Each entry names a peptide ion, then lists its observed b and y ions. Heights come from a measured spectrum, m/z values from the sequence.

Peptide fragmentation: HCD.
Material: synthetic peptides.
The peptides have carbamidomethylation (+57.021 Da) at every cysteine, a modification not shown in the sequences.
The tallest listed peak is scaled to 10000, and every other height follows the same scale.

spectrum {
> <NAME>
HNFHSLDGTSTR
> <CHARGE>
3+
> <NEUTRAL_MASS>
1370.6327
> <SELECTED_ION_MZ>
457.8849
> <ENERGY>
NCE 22
|| ProductMz || norm. int. || label ||
|| 636.29 || 10000 || y6 ||
|| 312.14 || 7100 || b5^2 ||
|| 426.19 || 6401 || b7^2 ||
|| 521.27 || 4600 || y5 ||
|| 368.68 || 3501 || b6^2 ||
|| 268.62 || 3201 || b4^2 ||
|| 617.79 || 3201 || y11^2 ||
|| 749.38 || 3000 || y7 ||
|| 836.41 || 1899 || y8 ||
|| 536.24 || 1801 || b4 ||
|| 623.27 || 1200 || b5 ||
|| 454.70 || 1100 || b8^2 ||
|| 363.20 || 900 || y3 ||
|| 464.25 || 800 || y4 ||
|| 252.11 || 700 || b2 ||
|| 560.77 || 700 || y10^2 ||
|| 399.18 || 600 || b3 ||
|| 487.24 || 600 || y9^2 ||
|| 418.71 || 500 || y8^2 ||
|| 375.19 || 400 || y7^2 ||
|| 505.23 || 400 || b9^2 ||
|| 175.12 || 200 || y1 ||
}

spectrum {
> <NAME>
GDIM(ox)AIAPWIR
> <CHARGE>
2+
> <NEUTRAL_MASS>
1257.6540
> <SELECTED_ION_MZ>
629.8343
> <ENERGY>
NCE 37
|| ProductMz || norm. int. || label ||
|| 642.37 || 10000 || y5 ||
|| 826.49 || 8701 || y7 ||
|| 571.34 || 6802 || y4 ||
|| 755.46 || 6499 || y6 ||
|| 286.14 || 2900 || b3 ||
|| 175.12 || 2800 || y1 ||
|| 504.21 || 1200 || b5 ||
|| 433.18 || 1000 || b4 ||
|| 973.53 || 800 || y8 ||
|| 288.20 || 600 || y2 ||
|| 474.28 || 500 || y3 ||
|| 173.06 || 300 || b2 ||
|| 617.30 || 100 || b6 ||
}

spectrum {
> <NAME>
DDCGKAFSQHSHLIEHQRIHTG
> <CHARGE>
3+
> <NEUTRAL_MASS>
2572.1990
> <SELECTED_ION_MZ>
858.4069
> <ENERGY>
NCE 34
|| ProductMz || norm. int. || label ||
|| 999.51 || 10000 || y17^2 ||
|| 977.49 || 8521 || y8 ||
|| 1090.58 || 8149 || y9 ||
|| 848.45 || 7407 || y7 ||
|| 963.99 || 5557 || y16^2 ||
|| 1203.66 || 5186 || y10 ||
|| 711.39 || 4814 || y6 ||
|| 890.45 || 4075 || y15^2 ||
|| 1092.06 || 3704 || y19^2 ||
|| 685.78 || 3333 || b12^2 ||
|| 647.25 || 2964 || b6 ||
|| 231.06 || 2593 || b2 ||
|| 391.09 || 2593 || b3 ||
|| 714.38 || 2593 || y12^2 ||
|| 782.91 || 2593 || y13^2 ||
|| 1340.72 || 2593 || y11 ||
|| 314.15 || 2222 || y3 ||
|| 583.33 || 2222 || y5 ||
|| 670.86 || 2222 || y11^2 ||
|| 602.33 || 1482 || y10^2 ||
|| 617.25 || 1482 || b11^2 ||
|| 1063.55 || 1482 || y18^2 ||
|| 448.11 || 1111 || b4 ||
|| 1427.75 || 1111 || y12 ||
}

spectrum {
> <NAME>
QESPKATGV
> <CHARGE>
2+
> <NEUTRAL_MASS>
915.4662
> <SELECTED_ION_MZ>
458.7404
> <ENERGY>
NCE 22
|| ProductMz || norm. int. || label ||
|| 572.34 || 10000 || y6 ||
|| 659.37 || 7598 || y7 ||
|| 799.39 || 4700 || b8 ||
|| 742.37 || 4299 || b7 ||
|| 175.11 || 3899 || y2 ||
|| 258.11 || 3401 || b2 ||
|| 345.14 || 3301 || b3 ||
|| 118.09 || 2700 || y1 ||
|| 788.41 || 1600 || y8 ||
|| 394.71 || 1400 || y8^2 ||
|| 641.33 || 1200 || b6 ||
|| 400.20 || 900 || b8^2 ||
|| 276.16 || 800 || y3 ||
|| 286.67 || 700 || y6^2 ||
|| 475.29 || 600 || y5 ||
|| 330.19 || 400 || y7^2 ||
|| 570.29 || 200 || b5 ||
}